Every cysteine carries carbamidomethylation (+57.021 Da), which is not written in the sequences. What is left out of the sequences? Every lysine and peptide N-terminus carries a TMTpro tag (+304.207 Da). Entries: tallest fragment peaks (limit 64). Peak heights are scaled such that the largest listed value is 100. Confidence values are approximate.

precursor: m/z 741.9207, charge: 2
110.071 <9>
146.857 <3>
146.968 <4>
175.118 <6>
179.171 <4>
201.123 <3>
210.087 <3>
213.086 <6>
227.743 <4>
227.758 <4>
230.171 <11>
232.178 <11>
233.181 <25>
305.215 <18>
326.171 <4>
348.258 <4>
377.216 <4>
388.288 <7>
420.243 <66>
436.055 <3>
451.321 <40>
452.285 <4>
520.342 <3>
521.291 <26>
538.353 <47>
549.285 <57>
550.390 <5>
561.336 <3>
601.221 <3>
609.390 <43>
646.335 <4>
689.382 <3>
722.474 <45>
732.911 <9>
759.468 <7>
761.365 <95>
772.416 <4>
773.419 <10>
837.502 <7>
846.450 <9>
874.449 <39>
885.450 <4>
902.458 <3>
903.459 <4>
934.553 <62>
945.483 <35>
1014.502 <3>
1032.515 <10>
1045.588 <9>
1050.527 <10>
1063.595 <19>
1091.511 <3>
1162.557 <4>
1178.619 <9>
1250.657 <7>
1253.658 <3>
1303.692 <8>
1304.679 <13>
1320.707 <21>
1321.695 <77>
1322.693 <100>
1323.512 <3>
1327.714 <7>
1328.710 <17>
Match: DEPDIASK (0.99)
Modifications: only the fixed ones; Chemical formula: C52[13C]14H109N11[15N]4O22; Calculated monoisotopic mass: 1481.8223 Da; Matched intensity: 60%; Backbone bonds with an ion: 7 of 7
Peaks accounted for:
110.071 <9> ?
146.857 <3> ?
146.968 <4> ?
175.118 <6> ?
179.171 <4> ?
201.123 <3> ?
210.087 <3> ?
213.086 <6> int(PD)
227.743 <4> ?
227.758 <4> ?
230.171 <11> ?
232.178 <11> ?
233.181 <25> ?
305.215 <18> tag ion
326.171 <4> int(PDI)
348.258 <4> ?
377.216 <4> ?
388.288 <7> ?
420.243 <66> b1
436.055 <3> ?
451.321 <40> y1
452.285 <4> ?
520.342 <3> y2-H2O
521.291 <26> a2
538.353 <47> y2
549.285 <57> b2
550.390 <5> ?
561.336 <3> ?
601.221 <3> ?
609.390 <43> y3
646.335 <4> b3
689.382 <3> ?
722.474 <45> y4
732.911 <9> parent-H2O^2+
759.468 <7> ?
761.365 <95> b4
772.416 <4> ?
773.419 <10> ?
837.502 <7> y5
846.450 <9> a5
874.449 <39> b5
885.450 <4> ?
902.458 <3> ?
903.459 <4> ?
934.553 <62> y6
945.483 <35> b6
1014.502 <3> b7-H2O
1032.515 <10> b7
1045.588 <9> y7-H2O
1050.527 <10> ?
1063.595 <19> y7
1091.511 <3> ?
1162.557 <4> ?
1178.619 <9> ?
1250.657 <7> ?
1253.658 <3> ?
1303.692 <8> ?
1304.679 <13> ?
1320.707 <21> ?
1321.695 <77> ?
1322.693 <100> ?
1323.512 <3> ?
1327.714 <7> ?
1328.710 <17> ?

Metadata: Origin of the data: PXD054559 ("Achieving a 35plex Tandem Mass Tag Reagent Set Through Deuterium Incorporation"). Derived from Homo sapiens. Sample conditions: material: cells. Digestion protease: trypsin. Frag. method: HCD.